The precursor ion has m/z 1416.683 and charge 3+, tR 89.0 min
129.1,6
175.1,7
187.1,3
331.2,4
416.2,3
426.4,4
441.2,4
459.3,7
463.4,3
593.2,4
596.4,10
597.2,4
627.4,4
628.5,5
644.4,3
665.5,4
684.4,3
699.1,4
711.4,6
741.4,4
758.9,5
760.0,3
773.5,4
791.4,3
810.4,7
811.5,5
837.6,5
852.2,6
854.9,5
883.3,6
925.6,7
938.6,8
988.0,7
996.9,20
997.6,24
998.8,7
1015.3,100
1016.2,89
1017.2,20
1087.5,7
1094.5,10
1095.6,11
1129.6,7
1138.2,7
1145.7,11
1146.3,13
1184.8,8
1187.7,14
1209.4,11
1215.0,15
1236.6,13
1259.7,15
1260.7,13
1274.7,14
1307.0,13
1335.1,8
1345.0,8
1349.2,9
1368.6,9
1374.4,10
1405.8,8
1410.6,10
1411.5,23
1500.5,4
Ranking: {"TSLGPNGLDKMMVDKDGDVTITNDGATILSMMDVDHQIAK with an M+1 precursor": "40%", "TSLGPN[+0.9840]GLDKMMVDKDGDVTITNDGATILSMMDVDHQIAK": "35%", "TSLGPNGLDKMMVDKDGDVTITN[+0.9840]DGATILSMMDVDHQIAK": "10%", "none of these": "15%"}
Protein: T-complex protein 1 subunit epsilon (Cct5, P80316); Position in protein: 50-89; Taxon: Mus musculus
Fragment annotation (first sequence): b30-H2O+++ or b30-NH3+++ 1015.3; b24++ 1259.7; y10 1187.7; y11 1274.7; b27++ 1374.4; prec-H2O+++ 1410.6; y5 596.4; b21++ 1094.5; y4 459.3; y7 810.4; y8 925.6; y6 711.4; b16++ 852.2; y5 iso1 597.2; b7 627.4; y8++ 463.4

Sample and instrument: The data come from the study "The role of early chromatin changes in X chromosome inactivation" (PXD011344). Taxonomy: Mus musculus. Recorded for this sample: strain: TX1072 female embryonic stem cell line or derived clone; material: embryonic stem cell nuclear extract; extract: anti-FLAG immunoprecipitation, on-bead digest. Proteins were subjected to digestion with trypsin. Fragmentation: HCD; instrument: Orbitrap Fusion. Fragments were measured at unit resolution, so match them within 0.5 m/z.